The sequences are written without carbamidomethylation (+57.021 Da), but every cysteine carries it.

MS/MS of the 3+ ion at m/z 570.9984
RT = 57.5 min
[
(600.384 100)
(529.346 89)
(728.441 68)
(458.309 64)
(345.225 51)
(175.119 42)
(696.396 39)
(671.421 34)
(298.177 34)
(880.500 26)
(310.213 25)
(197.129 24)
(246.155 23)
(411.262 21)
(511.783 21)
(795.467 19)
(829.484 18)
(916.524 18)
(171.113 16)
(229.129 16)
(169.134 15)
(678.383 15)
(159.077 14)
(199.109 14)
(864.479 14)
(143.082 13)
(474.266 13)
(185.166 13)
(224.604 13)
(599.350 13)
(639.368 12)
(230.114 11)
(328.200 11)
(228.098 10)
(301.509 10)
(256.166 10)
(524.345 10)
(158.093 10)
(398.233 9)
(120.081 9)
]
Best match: TPVILDGVSTGAAALVAR
Estimated confidence: 0.99
PTMs: none
Chemical formula: C75H131N21O24
Precursor mass error: +3.4 ppm
Bonds covered: 16 of 17
Taxon: Streptomyces peucetius
Matched peaks:
| m/z | ion |
|---|---|
| 175.119 | y_1 |
| 246.155 | y_2 |
| 345.225 | y_3 |
| 458.309 | y_4 |
| 529.346 | y_5 |
| 600.384 | y_6 |
| 671.421 | y_7 |
| 728.441 | y_8 |
| 829.484 | y_9 |
| 916.524 | y_10 |
| 199.109 | b_2 |
| 298.177 | b_3 |
| 411.262 | b_4 |
| 524.345 | b_5 |
| 639.368 | b_6 |
| 696.396 | b_7 |
| 795.467 | b_8 |
| 158.093 | y_1-NH3 |
| 229.129 | y_2-NH3 |
| 328.200 | y_3-NH3 |
| 678.383 | b_7-H2O |
| 864.479 | b_9-H2O |
| 171.113 | a_2 |
| 143.082 | internal AA |
| 159.077 | internal TG |
| 169.134 | internal PV-CO |
| 197.129 | internal PV |
| 230.114 | internal TGA |
| 256.166 | internal AAL |
| 310.213 | internal PVI |

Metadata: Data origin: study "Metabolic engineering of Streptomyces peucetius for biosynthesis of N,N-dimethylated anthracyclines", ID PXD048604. The sample material stems from Streptomyces peucetius subsp. caesius. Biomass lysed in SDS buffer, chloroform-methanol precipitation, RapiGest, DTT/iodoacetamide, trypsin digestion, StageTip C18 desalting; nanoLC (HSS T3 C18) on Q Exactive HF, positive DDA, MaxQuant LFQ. Cleavage enzyme: trypsin. Instrument: Q Exactive HF, HCD.